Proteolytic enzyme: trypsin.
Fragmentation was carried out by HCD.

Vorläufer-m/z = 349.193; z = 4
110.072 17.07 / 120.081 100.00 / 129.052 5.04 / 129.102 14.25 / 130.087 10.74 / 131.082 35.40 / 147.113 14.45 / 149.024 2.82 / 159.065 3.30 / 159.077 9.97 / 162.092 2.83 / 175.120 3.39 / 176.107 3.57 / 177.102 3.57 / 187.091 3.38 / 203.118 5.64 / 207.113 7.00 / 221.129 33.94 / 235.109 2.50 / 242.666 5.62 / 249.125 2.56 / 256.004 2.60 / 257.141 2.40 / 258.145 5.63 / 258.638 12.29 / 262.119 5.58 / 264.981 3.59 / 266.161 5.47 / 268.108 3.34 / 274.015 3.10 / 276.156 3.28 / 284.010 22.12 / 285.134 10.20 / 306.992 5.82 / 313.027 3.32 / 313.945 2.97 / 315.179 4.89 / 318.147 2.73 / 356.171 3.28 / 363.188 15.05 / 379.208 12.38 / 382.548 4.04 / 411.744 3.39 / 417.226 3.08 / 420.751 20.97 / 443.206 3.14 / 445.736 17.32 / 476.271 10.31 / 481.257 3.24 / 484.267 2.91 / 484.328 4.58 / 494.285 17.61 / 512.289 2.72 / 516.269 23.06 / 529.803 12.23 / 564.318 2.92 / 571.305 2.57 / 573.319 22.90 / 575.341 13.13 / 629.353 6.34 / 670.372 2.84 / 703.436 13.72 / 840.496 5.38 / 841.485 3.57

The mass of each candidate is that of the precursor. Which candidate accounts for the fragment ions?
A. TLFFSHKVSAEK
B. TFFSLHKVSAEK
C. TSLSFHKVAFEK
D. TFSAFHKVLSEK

The answer is D. The counts of b and y ions that match are 2 for A, 5 for B, 2 for C and 13 for D.

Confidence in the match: 0.99
What each peak is:
120.08: imm F
131.08: internal SA-CO
221.13: a2
573.32: y10²⁺
420.75: y7²⁺
494.29: y8²⁺
110.07: imm H
363.19: y3
147.11: y1
129.10: y1-H2O
703.44: y6
575.34: y5
529.80: y9²⁺
130.09: y1-NH3
476.27: y4
285.13: internal FH
159.08: internal SA
207.11: internal FS-CO
258.15: y2-H2O
266.16: internal HK
840.50: y7
382.55: y10³⁺
411.74: y7-H2O²⁺
356.17: internal AFH
276.16: y2
443.21: internal SAFH
564.32: y10-H2O²⁺
484.27: internal AFHK
318.15: b3-H2O
249.13: b2
235.11: internal FS
257.14: internal FH-CO